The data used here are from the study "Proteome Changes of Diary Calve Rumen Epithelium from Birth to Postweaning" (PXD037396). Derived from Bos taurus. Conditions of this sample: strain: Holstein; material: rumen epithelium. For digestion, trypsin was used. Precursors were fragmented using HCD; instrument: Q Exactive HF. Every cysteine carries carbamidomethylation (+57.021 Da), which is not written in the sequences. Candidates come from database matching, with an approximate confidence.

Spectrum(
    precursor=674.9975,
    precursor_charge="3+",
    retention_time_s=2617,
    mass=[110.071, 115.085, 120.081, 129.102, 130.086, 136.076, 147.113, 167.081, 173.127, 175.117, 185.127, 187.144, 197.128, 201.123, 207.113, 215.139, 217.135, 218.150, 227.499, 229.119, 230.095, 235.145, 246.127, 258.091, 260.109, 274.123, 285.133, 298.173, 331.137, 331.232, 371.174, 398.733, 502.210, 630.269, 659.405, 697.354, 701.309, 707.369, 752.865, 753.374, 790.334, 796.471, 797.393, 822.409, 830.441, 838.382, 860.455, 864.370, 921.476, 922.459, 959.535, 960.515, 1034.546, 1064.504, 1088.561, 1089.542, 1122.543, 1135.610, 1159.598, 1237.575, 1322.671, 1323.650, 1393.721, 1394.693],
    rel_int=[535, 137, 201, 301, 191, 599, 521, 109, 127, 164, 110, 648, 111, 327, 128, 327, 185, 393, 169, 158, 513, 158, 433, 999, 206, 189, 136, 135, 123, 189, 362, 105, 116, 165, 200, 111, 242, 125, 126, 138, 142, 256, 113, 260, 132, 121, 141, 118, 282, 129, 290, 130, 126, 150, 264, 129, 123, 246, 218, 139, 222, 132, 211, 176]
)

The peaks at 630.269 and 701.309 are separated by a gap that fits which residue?
They sit 71.040 apart, and that matches alanine (A) (residue mass 71.037).

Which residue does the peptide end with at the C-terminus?
Lysine, i.e. K.

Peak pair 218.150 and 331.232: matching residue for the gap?
Gap 113.082: leucine or isoleucine (L/I), residue mass 113.084.

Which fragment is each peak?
[(147.113, "y1"), (218.150, "y2"), (331.232, "y3"), (659.405, "y6"), (796.471, "y7"), (398.733, "y7++"), (959.535, "y8"), (1088.561, "y9"), (1159.598, "y10"), (1322.671, "y11"), (1393.721, "y12"), (697.354, "y12++"), (258.091, "b2"), (371.174, "b3"), (502.210, "b4"), (630.269, "b5"), (701.309, "b6"), (864.370, "b7"), (790.334, "b13++"), (129.102, "y1-H2O"), (130.086, "y1-NH3"), (201.123, "y2-NH3"), (752.865, "y13-NH3++"), (838.382, "b14-NH3++"), (230.095, "a2"), (185.127, "int. LA"), (246.127, "int. CI-CO"), (274.123, "int. CI"), (110.071, "H immonium"), (136.076, "Y immonium"), (753.374, "y13-NH3++ M+1")]

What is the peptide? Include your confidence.
PCIMQAYAEYHQSILAK
Est. probability: 99%
Also possible: -

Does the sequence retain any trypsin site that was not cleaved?
No site was missed.